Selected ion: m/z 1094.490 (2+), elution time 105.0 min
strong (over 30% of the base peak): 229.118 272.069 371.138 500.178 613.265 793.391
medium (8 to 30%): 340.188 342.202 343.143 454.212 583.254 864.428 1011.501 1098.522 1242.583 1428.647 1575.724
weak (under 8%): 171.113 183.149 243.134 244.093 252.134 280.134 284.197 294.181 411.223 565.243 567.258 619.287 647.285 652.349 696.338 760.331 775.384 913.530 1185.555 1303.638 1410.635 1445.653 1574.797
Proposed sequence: [Gln->pyro-Glu]-QC[Carbamidomethyl]VELFGEGSSFAPLEC[Carbamidomethyl]FK
Match probability: 0.99
Formula: C98H142N22O31S2; Intensity explained: 91%; Cleavages seen: 15 of 18; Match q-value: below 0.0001; Observed mass: 2186.965 Da
Marked peaks: 229.12 = int(VE), 243.13 = int(EL), 244.09 = int(GEG), 272.07 = b2, 294.18 = y2, 340.19 = int(PLE), 342.20 = int(VEL), 343.14 = a3, 371.14 = b3, 411.22 = int(APLE), 454.21 = y3, 500.18 = b4, 565.24 = y4-18, 583.25 = y4, 613.27 = b5, 647.29 = int(PLEC[Carbamidomethyl]F), 696.34 = y5, 760.33 = b6, 775.38 = y6-18, 793.39 = y6, 864.43 = y7, 1011.50 = y8, 1098.52 = y9, 1185.56 = y10, 1242.58 = y11, 1410.64 = y13-18, 1428.65 = y13, 1575.72 = y14

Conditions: The sample analysed here came from Ovis aries. The sample: strain: hair sheep. Digestion was done with trypsin. Note that the instrument was Q Exactive Plus.